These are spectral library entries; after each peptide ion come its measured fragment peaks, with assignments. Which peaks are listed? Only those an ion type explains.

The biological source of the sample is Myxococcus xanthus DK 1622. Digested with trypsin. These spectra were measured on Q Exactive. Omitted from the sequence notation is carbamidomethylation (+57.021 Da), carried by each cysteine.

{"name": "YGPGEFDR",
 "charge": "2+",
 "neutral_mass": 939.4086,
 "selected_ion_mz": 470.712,
 "x": [70.066,84.045,102.056,112.087,120.081,127.087,136.076,155.082,175.119,193.097,221.092,360.669,389.180,437.214,566.257,623.279,720.332,777.352],
 "intensity": [100,6,6,6,10,15,88,16,33,13,10,77,5,15,8,48,21,25],
 "ann": ["Imm-P","Imm-E-H2O","Imm-E","Imm-R-NH3","Imm-F","internal GP-CO","Imm-Y","internal GP","y1","a2","b2","y6++","y7++","y3","y4","y5","y6","y7"]}
Conf.: 99%

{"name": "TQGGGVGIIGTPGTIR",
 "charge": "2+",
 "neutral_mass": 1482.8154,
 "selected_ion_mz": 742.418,
 "x": [175.119,186.087,212.103,230.114,271.140,287.135,383.168,472.251,482.233,483.221,500.246,539.256,543.325,644.374,652.340,701.395,814.478,927.562,984.584,1083.655,1140.677,1197.689,1254.716],
 "intensity": [19,6,10,44,9,10,6,8,10,10,7,10,42,11,7,72,76,20,100,13,11,13,67],
 "ann": ["y1","internal QG","b2-H2O","b2","internal GGGV","b3","b5-H2O","a6","b6-H2O","b6-NH3","b6","b7-H2O","y5","y6","b8-H2O","y7","y8","y9","y10","y11","y12","y13","y14"]}
Conf.: 99%

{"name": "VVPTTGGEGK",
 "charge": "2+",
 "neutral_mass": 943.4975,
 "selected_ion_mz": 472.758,
 "x": [70.066,72.082,84.045,84.082,102.055,129.102,130.086,147.113,171.113,171.149,186.124,199.108,199.144,204.134,373.687,447.219,543.240,548.267,649.315,746.369],
 "intensity": [100,73,8,20,6,34,10,18,18,77,5,16,23,18,66,9,5,33,27,50],
 "ann": ["Imm-P","Imm-V","Imm-E-H2O","Imm-K-NH3","Imm-E","y1-H2O","y1-NH3","y1","internal PT-CO","a2","y2-H2O","internal PT","b2","y2","y8++","y5","internal PTTGGE","y6","y7","y8"]}
Conf.: 99%

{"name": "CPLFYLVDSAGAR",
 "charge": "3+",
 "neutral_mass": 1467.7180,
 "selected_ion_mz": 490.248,
 "x": [120.081,136.076,158.093,175.119,183.149,211.144,215.103,246.157,303.177,358.213,371.174,374.215,461.247,518.242,558.262,576.273,653.313,675.342,681.308,766.393,794.388],
 "intensity": [75,52,16,52,15,14,11,11,42,14,32,28,61,21,15,100,13,22,32,16,21],
 "ann": ["Imm-F","Imm-Y","y1-NH3","y1","internal PL-CO","internal PL","internal VD","y2","y3","internal PLF","b3","y4","y5","b4","y6-H2O","y6","a5","y7","b5","a6","b6"]}
Conf.: 99%

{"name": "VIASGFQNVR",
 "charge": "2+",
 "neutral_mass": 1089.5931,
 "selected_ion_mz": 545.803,
 "x": [84.045,86.097,101.072,120.081,157.134,159.077,175.119,185.129,185.165,213.160,274.186,284.197,388.229,516.287,663.351,720.377,807.412,860.436,861.419,878.447,991.520],
 "intensity": [2,99,5,12,5,6,18,5,100,46,2,5,2,6,2,17,29,4,6,92,5],
 "ann": ["Imm-Q-NH3","Imm-L/I","Imm-Q","Imm-F","internal IA-CO","internal AS","y1","internal IA","a2","b2","y2","b3","y3","y4","y5","y6","y7","y8-H2O","y8-NH3","y8","y9"]}
Conf.: 99%